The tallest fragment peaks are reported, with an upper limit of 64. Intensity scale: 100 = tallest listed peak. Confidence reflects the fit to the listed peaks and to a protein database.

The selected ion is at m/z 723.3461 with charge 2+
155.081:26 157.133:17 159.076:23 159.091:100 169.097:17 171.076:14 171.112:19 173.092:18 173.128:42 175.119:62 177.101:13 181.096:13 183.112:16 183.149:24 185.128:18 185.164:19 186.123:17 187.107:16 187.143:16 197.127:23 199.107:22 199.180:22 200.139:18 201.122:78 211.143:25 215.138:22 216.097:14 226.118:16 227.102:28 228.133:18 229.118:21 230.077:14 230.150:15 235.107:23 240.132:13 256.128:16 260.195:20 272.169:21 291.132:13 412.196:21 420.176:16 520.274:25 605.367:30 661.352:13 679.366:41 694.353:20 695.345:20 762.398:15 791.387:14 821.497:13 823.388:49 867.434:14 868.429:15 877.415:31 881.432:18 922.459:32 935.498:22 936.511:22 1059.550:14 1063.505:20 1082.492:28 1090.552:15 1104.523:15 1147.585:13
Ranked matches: {"YSLC[Carbamidomethyl]VADDSFLR": 0.90}
Modifications: carbamidomethylation on C4
Formula: C63H96N16O21S
Calculated mass: 1444.6657 Da
Explained intensity: 13%
Cleavages seen: 4 of 11
Taxon: Phaeodactylum tricornutum
Stretches of unproven order: Y1-L3, A6-L11
Assigned peaks:
155.081 26 unassigned
157.133 17 unassigned
159.076 23 unassigned
159.091 100 unassigned
169.097 17 unassigned
171.076 14 unassigned
171.112 19 unassigned
173.092 18 unassigned
173.128 42 unassigned
175.119 62 y1
177.101 13 unassigned
181.096 13 unassigned
183.112 16 unassigned
183.149 24 unassigned
185.128 18 unassigned
185.164 19 unassigned
186.123 17 unassigned
187.107 16 unassigned
187.143 16 unassigned
197.127 23 unassigned
199.107 22 unassigned
199.180 22 unassigned
200.139 18 unassigned
201.122 78 unassigned
211.143 25 unassigned
215.138 22 unassigned
216.097 14 unassigned
226.118 16 unassigned
227.102 28 unassigned
228.133 18 unassigned
229.118 21 unassigned
230.077 14 unassigned
230.150 15 unassigned
235.107 23 unassigned
240.132 13 unassigned
256.128 16 unassigned
260.195 20 unassigned
272.169 21 unassigned
291.132 13 unassigned
412.196 21 y7^2
420.176 16 unassigned
520.274 25 unassigned
605.367 30 unassigned
661.352 13 unassigned
679.366 41 unassigned
694.353 20 unassigned
695.345 20 unassigned
762.398 15 unassigned
791.387 14 unassigned
821.497 13 unassigned
823.388 49 y7
867.434 14 unassigned
868.429 15 unassigned
877.415 31 unassigned
881.432 18 unassigned
922.459 32 y8
935.498 22 unassigned
936.511 22 unassigned
1059.550 14 unassigned
1063.505 20 unassigned
1082.492 28 y9
1090.552 15 unassigned
1104.523 15 unassigned
1147.585 13 unassigned

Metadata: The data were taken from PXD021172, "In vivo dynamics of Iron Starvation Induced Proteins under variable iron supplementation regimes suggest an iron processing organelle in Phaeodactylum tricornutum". The sample was sourced from Phaeodactylum tricornutum. The sample was digested using trypsin. The measurements were made on Q Exactive Plus.